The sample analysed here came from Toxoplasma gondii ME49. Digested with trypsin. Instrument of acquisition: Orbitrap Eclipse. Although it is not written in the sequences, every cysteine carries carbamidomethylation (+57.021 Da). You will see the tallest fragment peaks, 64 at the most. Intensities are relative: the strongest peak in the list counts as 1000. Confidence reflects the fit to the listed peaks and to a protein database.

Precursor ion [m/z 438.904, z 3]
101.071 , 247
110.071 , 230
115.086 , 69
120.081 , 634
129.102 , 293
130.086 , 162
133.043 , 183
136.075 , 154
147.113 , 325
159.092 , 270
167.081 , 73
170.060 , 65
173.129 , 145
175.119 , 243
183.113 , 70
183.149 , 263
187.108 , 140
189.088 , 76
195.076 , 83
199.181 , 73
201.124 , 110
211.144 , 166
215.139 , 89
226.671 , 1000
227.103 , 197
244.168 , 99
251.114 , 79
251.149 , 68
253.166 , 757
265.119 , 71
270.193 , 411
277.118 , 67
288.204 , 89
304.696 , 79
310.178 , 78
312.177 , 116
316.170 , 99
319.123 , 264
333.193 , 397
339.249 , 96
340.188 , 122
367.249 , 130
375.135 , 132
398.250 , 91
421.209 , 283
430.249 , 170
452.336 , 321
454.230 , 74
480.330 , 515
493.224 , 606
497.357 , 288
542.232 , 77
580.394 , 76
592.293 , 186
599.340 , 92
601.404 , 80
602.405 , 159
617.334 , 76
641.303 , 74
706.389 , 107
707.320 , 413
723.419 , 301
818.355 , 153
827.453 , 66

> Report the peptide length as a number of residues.
Its length is 10 residues.

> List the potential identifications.
LRPLQDVCWK
Confidence: secure, 99%

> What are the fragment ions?
- Imm-Q, 101.071
- y1-H2O, 129.102
- y1-NH3, 130.086
- Imm-C(cam), 133.043
- y1, 147.113
- Imm-W, 159.092
- b3-H2O 2+, 175.119
- int PL-CO, 183.149
- int PL, 211.144
- b2-NH3, 253.166
- b2, 270.193
- b5 2+, 304.696
- y2-NH3, 316.170
- y2, 333.193
- a3, 339.249
- b3, 367.249
- int DVC, 375.135
- a4, 452.336
- int PLQD, 454.230
- b4, 480.330
- y3, 493.224
- y4, 592.293
- b6-NH3, 706.389
- y5, 707.320
- b6, 723.419
- y6-NH3, 818.355

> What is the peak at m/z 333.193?
m/z 333.193 = y2; the last 2 residues (WK), charge 1+.

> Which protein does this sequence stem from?
RbAp48 (TGME49_264820, S8G7S1), residues 701 to 710.

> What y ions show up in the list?
y1, y2, y3, y4 and y5.

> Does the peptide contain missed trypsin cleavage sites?
Missed cleavages: none.